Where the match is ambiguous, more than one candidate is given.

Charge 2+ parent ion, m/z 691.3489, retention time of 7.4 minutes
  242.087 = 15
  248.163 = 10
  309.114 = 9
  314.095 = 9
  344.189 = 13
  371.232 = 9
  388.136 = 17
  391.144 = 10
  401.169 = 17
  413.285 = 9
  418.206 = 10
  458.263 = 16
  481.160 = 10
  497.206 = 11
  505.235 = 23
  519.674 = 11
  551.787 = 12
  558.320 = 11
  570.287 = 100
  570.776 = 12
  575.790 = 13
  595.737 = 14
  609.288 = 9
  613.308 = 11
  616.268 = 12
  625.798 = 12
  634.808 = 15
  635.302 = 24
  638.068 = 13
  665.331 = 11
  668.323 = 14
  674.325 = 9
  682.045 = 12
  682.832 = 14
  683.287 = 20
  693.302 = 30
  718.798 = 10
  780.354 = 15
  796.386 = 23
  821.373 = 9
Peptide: IEKSQQGYEATK
Estimated probability: 0.99
Modifications: none | Elemental formula: C59H96N16O22 | Backbone bonds with an ion: 7 of 11 | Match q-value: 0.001 | From protein: Seed biotin-containing protein SBP65 (LOC101504303, A0A1S2XET4) | Residues: 286-297 | Cleavage: one end was not made by the enzyme | Stretches of unproven order: G7-A10, T11-K12
Fragment assignments: y10++ = 570.287, y7+ = 796.386, b4+ = 458.263, y11++ = 634.808, y6+ = 668.323, parent-NH3++ = 682.832, y11-H2O++ = 625.798, y2+ = 248.163, b3+ = 371.232, b11-H2O++ = 609.288

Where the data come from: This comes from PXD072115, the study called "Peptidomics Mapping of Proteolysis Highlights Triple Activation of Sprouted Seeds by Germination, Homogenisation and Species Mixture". Endogenous peptides loaded on EvoTips; EvoSep One 30 samples-per-day method on a C18 Endurance column (15 cm), 44 min gradient; timsTOF Pro positive mode with TIMS and PASEF data-dependent acquisition, m/z 100-1700. Acquired on timsTOF Pro.